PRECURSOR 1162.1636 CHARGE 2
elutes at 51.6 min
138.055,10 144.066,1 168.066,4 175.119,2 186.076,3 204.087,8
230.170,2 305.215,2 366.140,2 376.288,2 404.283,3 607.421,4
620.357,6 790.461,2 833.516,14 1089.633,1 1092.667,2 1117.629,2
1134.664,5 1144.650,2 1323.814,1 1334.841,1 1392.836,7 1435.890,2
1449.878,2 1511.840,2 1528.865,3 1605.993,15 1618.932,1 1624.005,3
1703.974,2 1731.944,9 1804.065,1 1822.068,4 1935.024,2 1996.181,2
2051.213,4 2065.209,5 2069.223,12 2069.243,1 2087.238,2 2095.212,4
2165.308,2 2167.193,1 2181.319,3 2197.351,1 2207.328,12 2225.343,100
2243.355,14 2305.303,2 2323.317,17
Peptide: (+304.21)-VTDGITK(+304.21)S(+79.97)PEK(+304.21)R
P(correct): 99%
Could also be: none
Bond coverage: 7 of 11 | Organism: Rattus norvegicus | Measured neutral mass: 2322.313 Da | Stretches of unproven order: T2-D3, G4-I5, T6-K7, P9-E10
Fragment matches:
138.055,10(?) 144.066,1(?) 168.066,4(?) 175.119,2(y1) 186.076,3(?) 204.087,8(?)
230.170,2(?) 305.215,2(tag ion) 366.140,2(?) 376.288,2(a1) 404.283,3(b1) 607.421,4(y2)
620.357,6(b3) 790.461,2(b5) 833.516,14(y4) 1089.633,1(?) 1092.667,2(?) 1117.629,2(?)
1134.664,5(?) 1144.650,2(?) 1323.814,1(b7) 1334.841,1(y6-H3PO4) 1392.836,7(b8-H3PO4) 1435.890,2(y7-H3PO4)
1449.878,2(?) 1511.840,2(?) 1528.865,3(?) 1605.993,15(y9-H3PO4) 1618.932,1(b10-H3PO4) 1624.005,3(?)
1703.974,2(y9) 1731.944,9(?) 1804.065,1(?) 1822.068,4(y11-H3PO4) 1935.024,2(?) 1996.181,2(?)
2051.213,4(?) 2065.209,5(?) 2069.223,12(?) 2069.243,1(?) 2087.238,2(?) 2095.212,4(?)
2165.308,2(?) 2167.193,1(?) 2181.319,3(?) 2197.351,1(?) 2207.328,12(?) 2225.343,100(?)
2243.355,14(?) 2305.303,2(?) 2323.317,17(precursor)

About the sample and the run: Species: Rattus norvegicus. Experimental condition: material: hippocampus; time: young adult (8 weeks old at start); tmt mix: ethanol gavage and water gavage rats; fraction: 3. The peptides result from digestion with trypsin. Tandem mass spectra were obtained on Q Exactive HF.